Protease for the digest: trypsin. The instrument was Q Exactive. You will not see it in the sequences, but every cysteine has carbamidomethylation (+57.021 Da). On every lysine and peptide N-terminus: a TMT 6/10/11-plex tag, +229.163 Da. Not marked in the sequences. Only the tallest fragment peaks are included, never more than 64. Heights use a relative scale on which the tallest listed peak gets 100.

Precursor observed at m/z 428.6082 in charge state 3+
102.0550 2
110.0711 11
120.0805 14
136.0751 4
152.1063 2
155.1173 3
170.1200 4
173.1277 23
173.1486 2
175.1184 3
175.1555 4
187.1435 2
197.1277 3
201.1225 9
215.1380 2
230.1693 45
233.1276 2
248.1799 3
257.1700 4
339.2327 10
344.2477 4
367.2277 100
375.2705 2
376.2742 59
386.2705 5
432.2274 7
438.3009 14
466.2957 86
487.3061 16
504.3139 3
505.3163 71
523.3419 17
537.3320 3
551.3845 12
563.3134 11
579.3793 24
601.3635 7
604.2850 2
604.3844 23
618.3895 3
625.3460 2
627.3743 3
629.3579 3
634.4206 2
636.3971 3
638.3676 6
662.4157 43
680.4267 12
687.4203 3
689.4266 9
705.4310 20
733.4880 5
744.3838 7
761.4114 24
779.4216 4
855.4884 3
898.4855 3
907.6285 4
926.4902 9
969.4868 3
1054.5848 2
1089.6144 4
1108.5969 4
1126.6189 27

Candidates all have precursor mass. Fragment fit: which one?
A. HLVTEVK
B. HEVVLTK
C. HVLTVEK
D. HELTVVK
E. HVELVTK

C = HVLTVEK. Per candidate, the matched b and y ions number 6 for A, 2 for B, 8 for C, 2 for D and 3 for E.

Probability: 0.99
Peak identities: 102.0550: E immonium | 110.0711: H immonium | 173.1277: internal TV-28 | 187.1435: internal LT-28 | 197.1277: internal LT-18 | 201.1225: internal TV | 215.1380: internal LT | 230.1693: intact tag | 339.2327: a1 | 367.2277: b1 | 376.2742: y1 | 438.3009: a2 | 466.2957: b2 | 487.3061: y2-18 | 505.3163: y2 | 551.3845: a3 | 579.3793: b3 | 604.3844: y3 | 662.4157: b4-18 | 680.4267: b4 | 687.4203: y4-18 | 705.4310: y4